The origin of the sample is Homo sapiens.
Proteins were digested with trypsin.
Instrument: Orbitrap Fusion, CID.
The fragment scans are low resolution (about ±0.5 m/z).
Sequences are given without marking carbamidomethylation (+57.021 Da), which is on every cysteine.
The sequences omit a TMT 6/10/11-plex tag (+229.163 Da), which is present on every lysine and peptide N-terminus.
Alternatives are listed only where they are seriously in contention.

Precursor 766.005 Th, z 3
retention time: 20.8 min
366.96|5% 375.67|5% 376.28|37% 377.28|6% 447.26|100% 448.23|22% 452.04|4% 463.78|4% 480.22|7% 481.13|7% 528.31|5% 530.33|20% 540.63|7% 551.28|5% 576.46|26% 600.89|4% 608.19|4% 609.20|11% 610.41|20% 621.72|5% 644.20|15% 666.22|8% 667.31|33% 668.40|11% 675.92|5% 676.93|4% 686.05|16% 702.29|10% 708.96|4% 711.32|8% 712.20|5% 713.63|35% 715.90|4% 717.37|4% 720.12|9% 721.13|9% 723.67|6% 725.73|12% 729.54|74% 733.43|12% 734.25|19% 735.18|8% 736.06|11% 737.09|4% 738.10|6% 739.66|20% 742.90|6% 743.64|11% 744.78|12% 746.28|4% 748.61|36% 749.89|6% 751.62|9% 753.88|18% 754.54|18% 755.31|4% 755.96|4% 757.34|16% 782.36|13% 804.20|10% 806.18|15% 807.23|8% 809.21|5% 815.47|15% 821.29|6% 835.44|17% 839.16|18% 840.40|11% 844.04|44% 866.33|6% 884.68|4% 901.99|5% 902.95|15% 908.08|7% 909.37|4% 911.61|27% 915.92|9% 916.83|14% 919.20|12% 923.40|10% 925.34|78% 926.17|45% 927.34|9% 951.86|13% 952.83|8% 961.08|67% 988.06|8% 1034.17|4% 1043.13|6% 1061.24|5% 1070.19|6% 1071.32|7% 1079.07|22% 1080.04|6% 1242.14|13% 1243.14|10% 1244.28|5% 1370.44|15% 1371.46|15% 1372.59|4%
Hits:
#1 NDANCDCYQSGDGYAK [99%]
PTMs: only the fixed ones | Chemical formula: C88[13C]8H144N24[15N]2O35S2 | Theoretical neutral mass: 2294.9938 Da | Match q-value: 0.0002
Peak assignments: {"y1": 376.28, "y1 M+1": 377.28, "y2": 447.26, "y2 M+1": 448.23, "b3": 530.33, "y9²⁺": 609.20, "y3": 610.41, "b8²⁺": 621.72, "b4": 644.20, "y4": 667.31, "y4 M+1": 668.40, "b9²⁺": 686.05, "b10²⁺": 729.54, "b11-H2O²⁺": 748.61, "y5": 782.36, "b5": 804.20, "b12²⁺": 815.47, "y6-H2O": 821.29, "y6": 839.16, "b13²⁺": 844.04, "y7-NH3": 909.37, "b6 or y14²⁺": 919.20, "b14²⁺": 925.34, "b15-H2O²⁺": 951.86, "b15²⁺": 961.08, "b7-H2O": 1061.24, "b9": 1370.44, "b9 M+1": 1371.46}